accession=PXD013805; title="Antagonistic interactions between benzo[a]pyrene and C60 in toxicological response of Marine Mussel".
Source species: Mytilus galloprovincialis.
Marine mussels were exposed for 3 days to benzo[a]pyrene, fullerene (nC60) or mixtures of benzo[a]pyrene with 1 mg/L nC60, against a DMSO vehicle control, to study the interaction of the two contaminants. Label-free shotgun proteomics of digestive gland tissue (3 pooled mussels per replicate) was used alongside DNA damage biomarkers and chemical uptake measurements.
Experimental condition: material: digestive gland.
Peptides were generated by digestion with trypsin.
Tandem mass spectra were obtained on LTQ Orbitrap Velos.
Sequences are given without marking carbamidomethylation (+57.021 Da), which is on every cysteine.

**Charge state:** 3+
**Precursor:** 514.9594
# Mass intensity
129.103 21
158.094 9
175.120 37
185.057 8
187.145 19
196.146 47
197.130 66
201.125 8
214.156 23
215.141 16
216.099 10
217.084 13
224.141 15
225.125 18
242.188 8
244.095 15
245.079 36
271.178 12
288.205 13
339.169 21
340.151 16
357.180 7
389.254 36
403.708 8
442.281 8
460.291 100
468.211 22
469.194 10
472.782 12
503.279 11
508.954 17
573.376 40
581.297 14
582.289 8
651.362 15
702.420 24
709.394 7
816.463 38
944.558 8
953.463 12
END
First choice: QLDELKNELATLR, 99%
Theoretical neutral mass: 1541.8413 Da | Intensity explained: 87% | Bond coverage: 10 of 12 | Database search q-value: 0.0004 | Source protein: Large ribosomal subunit protein uL29 (MGAL_10B068242, A0A8B6EN17) | Taxon: Mytilus galloprovincialis | Order not fixed by the main ion series: Q1-L2, E4-L5
Ions assigned: 158.09 y1-NH3 | 175.12 y1 | 187.15 int. TL-CO | 197.13 int. TL-H2O | 214.16 a2 | 215.14 int. TL | 216.10 int. NE-CO | 217.08 int. DE-CO | 224.14 b2-H2O | 225.13 b2-NH3 | 242.19 int. LK | 244.10 int. NE | 245.08 int. DE | 271.18 y2-NH3 | 288.21 y2 | 339.17 b3-H2O | 340.15 b3-NH3 | 357.18 b3 | 389.25 y3 | 442.28 y4-H2O | 460.29 y4 | 468.21 b4-H2O | 469.19 b4-NH3 | 472.78 y8++ | 508.95 precursor-H2O+++ | 573.38 y5 | 581.30 b5-H2O | 651.36 y11++ | 702.42 y6 | 709.39 b6-H2O | 816.46 y7 | 944.56 y8 | 953.46 b8-NH3